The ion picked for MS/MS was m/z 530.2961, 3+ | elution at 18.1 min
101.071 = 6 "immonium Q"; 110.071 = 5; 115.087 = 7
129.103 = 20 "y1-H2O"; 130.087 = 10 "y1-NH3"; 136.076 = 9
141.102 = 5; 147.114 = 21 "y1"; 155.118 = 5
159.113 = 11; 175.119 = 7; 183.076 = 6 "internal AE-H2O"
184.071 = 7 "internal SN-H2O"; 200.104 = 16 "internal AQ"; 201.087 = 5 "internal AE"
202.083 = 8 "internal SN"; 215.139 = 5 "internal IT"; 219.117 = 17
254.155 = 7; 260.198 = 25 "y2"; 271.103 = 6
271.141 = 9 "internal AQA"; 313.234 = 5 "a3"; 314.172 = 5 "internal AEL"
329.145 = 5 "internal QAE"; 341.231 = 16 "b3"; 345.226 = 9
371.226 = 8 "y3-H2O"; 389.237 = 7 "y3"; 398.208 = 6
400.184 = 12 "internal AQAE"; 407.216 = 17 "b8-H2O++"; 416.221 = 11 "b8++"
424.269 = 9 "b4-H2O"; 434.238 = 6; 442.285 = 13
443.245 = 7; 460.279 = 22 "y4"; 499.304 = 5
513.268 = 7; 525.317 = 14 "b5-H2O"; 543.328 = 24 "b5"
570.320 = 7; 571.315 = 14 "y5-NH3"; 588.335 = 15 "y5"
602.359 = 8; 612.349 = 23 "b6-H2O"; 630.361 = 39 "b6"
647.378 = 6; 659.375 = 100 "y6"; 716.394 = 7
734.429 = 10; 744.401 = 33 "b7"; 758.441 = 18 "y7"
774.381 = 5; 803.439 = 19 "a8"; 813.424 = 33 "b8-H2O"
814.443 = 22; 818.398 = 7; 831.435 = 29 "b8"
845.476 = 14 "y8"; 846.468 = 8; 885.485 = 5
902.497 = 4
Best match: RAITTSNSVAQAELK
Chance of being right: 99%
Modified residues: none
Calculated monoisotopic mass: 1587.8580 Da
Backbone bonds with an ion: 11 of 14
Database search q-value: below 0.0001
Taxon: Saccharomyces cerevisiae

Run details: The specimen is from Saccharomyces cerevisiae. Sample conditions: material: mitochondria; genotype: wild type; method: Orbitrap Exploris 480, DDA positive mode. Protein digestion was performed with trypsin. How were the ions fragmented? By HCD.